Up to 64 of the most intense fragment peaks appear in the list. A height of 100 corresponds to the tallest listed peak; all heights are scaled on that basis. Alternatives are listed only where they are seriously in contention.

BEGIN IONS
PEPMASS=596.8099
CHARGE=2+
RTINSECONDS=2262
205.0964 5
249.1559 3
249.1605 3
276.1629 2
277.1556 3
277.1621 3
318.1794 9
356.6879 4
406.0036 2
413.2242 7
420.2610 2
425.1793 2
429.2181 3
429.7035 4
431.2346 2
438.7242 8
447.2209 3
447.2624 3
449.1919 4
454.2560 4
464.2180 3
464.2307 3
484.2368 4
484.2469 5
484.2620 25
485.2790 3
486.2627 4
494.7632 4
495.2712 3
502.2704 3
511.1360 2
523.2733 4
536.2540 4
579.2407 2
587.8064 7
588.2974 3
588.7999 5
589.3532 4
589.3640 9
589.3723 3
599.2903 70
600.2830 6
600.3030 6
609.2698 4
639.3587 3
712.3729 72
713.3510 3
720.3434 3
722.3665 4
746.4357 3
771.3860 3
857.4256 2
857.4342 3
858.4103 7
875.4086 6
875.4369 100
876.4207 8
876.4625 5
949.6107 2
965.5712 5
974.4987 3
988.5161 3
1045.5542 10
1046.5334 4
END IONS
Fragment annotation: 276.1629 y2 +TR; 413.2242 y3 +H; 484.2620 y4 +A; 599.2903 y5 +D; 712.3729 y6 +I; 356.6879 y6^2+; 875.4369 y7 +Y; 988.5161 y8 +I; 494.7632 y8^2+; 523.2733 y9^2+ +G; 205.0964 b2 +FG; 318.1794 b3 +I; 857.4256 y7-H2O; 858.4103 y7-NH3; 429.2181 y7-H2O^2+; 429.7035 y7-NH3^2+; 587.8064 parent-H2O^2+; 588.2974 parent-NH3^2+; 249.1605 internal-IY-CO; 277.1556 internal-IY; 425.1793 internal-DAHT; 447.2624 internal-GIYI; 588.7999 parent-NH3^2+ 13C
Best hit: FGIYIDAHTR - 0.99
Mods: none | Calculated monoisotopic mass: 1191.6037 Da | Explained intensity: 68% | Species: Candidatus Lokiarchaeum | Measured neutral mass: 1191.605 Da | Order not shown by the fragments: T9-R10

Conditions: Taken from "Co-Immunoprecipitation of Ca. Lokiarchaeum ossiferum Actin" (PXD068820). Biological source: Candidatus Lokiarchaeum ossiferum. Sample conditions: material: formaldehyde-crosslinked cell lysate; treatment: IgG beads (control); extract: immunoprecipitation, on-bead digest. The digesting enzyme was trypsin. Instrument of acquisition: timsTOF HT.